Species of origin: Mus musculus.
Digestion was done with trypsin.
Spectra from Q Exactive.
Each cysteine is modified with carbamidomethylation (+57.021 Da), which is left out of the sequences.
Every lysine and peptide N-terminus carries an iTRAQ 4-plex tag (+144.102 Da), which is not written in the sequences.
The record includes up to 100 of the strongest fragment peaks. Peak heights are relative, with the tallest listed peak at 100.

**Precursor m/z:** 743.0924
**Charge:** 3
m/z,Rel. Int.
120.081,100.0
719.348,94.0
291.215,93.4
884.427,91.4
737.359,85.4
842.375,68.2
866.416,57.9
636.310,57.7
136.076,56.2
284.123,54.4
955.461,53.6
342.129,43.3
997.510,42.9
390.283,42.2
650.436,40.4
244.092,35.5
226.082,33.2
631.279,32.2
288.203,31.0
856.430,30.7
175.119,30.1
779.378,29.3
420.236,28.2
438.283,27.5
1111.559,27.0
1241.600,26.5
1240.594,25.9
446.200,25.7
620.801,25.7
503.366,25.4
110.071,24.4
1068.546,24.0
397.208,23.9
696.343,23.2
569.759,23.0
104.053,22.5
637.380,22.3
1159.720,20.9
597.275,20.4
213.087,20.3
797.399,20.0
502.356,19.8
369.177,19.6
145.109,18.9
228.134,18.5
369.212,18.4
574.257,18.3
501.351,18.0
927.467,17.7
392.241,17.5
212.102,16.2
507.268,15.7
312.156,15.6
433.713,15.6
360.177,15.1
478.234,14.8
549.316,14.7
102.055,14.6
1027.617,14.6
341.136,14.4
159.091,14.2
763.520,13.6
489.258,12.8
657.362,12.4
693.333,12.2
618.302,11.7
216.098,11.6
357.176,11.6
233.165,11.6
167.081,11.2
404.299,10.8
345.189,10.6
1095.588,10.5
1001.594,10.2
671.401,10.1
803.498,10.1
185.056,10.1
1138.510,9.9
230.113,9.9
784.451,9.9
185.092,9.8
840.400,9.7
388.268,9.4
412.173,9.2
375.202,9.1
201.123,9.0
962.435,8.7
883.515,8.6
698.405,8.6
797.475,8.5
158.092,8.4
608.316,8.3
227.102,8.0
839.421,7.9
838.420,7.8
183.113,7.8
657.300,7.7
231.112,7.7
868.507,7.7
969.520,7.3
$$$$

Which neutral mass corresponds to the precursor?
2226.255 Da. Working: subtract the proton mass 1.00728 from the m/z, then multiply by 3.

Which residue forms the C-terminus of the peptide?
Lysine [K].

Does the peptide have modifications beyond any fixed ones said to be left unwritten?
No modification to report.

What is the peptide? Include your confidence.
EGDQGPNIIPADIIFIVK
Match confidence: 0.99

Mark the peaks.
102.055 is imm. E, 120.081 is imm. F, 145.109 is tag ion, 284.123 is PAD internal, 291.215 is y1, 390.283 is y2, 397.208 is IPAD internal, 446.200 is b3, 503.366 is y3, 574.257 is b4, 631.279 is b5, 650.436 is y4, 657.362 is PADIIF internal, 763.520 is y5, 842.375 is b7, 927.467 is a8, 955.461 is b8, 1068.546 is b9, 1159.720 is y9

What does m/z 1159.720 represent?
m/z: 1159.720 | Ion: y9 | Description: the last 9 residues (PADIIFIVK), charge 1+

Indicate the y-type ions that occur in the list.
y1, y2, y3, y4, y5 and y9.